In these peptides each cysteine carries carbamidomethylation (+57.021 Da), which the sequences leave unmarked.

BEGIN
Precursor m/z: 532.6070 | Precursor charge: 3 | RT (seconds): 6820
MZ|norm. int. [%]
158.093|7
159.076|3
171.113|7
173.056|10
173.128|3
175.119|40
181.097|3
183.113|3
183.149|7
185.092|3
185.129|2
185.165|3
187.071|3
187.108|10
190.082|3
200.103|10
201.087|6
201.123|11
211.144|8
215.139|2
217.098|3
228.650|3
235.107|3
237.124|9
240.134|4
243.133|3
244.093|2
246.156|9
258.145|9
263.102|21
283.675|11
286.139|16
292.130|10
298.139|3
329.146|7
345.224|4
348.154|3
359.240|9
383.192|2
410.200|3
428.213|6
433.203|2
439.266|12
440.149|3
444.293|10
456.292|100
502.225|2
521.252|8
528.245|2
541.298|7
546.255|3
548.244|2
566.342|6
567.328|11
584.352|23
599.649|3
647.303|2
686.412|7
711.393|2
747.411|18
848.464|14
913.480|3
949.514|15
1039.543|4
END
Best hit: DGIFDVTTYQPLAR (near certain)
Calculated mass: 1594.7991 Da
Error: +0.0 ppm
Cleavages seen: 11 of 13
From protein: Flavin reductase like domain-containing protein (SPO3056, Q5LNZ6)
Location: 168-181
Stretches of unproven order: D1-G2, D5-V6
Interpreted peaks: 175.119 (y1 +R); 246.156 (y2 +A); 359.240 (y3 +L); 456.292 (y4 +P); 228.650 (y4(2+)); 584.352 (y5 +Q); 747.411 (y6 +Y); 848.464 (y7 +T); 949.514 (y8 +T); 173.056 (b2 +DG); 286.139 (b3 +I); 433.203 (b4 +F); 647.303 (b6 +DV); 158.093 (y1-NH3); 439.266 (y4-NH3); 567.328 (y5-NH3); 258.145 (a3); 171.113 (internal GI); 173.128 (internal VT-CO); 183.113 (internal VT-H2O); 183.149 (internal PL-CO); 185.129 (internal LA); 201.123 (internal VT); 211.144 (internal PL); 235.107 (internal FD-CO); 263.102 (internal FD); 292.130 (internal YQ)

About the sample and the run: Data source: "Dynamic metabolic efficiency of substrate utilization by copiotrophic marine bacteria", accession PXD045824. The study's record names Alteromonas macleodii and Ruegeria pomeroyi DSS-3. Conditions of this sample: strain: DSS-3; material: cells; medium: acetate. Digestion protease: trypsin. Acquisition instrument: Orbitrap Fusion.